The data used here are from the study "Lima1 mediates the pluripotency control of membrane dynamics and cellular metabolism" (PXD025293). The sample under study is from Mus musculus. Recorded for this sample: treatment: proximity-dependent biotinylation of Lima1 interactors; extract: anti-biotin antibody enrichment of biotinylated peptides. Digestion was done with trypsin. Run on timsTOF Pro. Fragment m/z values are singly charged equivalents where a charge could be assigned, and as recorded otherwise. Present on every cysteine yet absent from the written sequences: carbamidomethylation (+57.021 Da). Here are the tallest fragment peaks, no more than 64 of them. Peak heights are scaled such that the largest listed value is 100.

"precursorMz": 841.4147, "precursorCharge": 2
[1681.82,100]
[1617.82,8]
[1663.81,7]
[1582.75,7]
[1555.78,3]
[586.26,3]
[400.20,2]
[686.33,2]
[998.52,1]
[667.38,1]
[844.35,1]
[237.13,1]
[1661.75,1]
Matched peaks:
667.38 y5
1582.75 y13
237.13 b2 +VH
400.20 b3 +Y
586.26 b5 +GE
1681.82 prec
First choice: VHYGEVTNDFIM(ox)LK
Certainty: highly likely
PTMs: oxidation on M12 | Matched intensity: 83% | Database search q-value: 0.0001 | Specificity: one end was not made by the enzyme | Residues whose order the peaks leave open: G4-E5, V6-D9, F10-K14